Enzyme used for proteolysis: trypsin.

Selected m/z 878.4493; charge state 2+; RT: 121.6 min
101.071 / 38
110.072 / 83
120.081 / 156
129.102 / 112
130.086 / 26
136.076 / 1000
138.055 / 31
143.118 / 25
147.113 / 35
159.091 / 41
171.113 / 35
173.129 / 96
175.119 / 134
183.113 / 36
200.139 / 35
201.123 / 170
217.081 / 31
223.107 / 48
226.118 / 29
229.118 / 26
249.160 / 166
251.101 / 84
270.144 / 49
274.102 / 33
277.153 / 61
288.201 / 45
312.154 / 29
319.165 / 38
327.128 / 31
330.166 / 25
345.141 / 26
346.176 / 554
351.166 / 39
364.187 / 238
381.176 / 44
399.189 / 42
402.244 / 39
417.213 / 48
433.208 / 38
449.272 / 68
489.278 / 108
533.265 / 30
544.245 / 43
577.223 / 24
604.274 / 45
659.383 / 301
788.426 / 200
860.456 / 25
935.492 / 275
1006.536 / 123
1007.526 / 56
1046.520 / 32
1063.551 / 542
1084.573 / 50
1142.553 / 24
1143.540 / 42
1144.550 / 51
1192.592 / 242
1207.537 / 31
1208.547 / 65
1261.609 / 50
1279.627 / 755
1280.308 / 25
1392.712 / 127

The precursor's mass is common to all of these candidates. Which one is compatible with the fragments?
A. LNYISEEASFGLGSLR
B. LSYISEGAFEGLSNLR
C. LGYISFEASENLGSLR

B
Number of matched b and y ions: 2 for A, 14 for B and 5 for C.

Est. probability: 0.99
Fragment matches:
imm(F): 120.081
imm(Y): 136.076
int. GL-CO: 143.118
int. GL: 171.113
a2: 173.129
y1: 175.119
b2-H2O: 183.113
b2: 201.123
int. SE: 217.081
int. SY-CO: 223.107
int. YI-CO: 249.160
int. SY: 251.101
int. SEG: 274.102
int. YI: 277.153
y2: 288.201
int. ISE-H2O: 312.154
int. ISE: 330.166
int. SEGA: 345.141
b3-H2O: 346.176
b3: 364.187
y3: 402.244
y4: 489.278
y6: 659.383
y7: 788.426
y8: 935.492
y9: 1006.536
y10-NH3: 1046.520
y10: 1063.551
y11: 1192.592
y12-H2O: 1261.609
y12: 1279.627
y13: 1392.712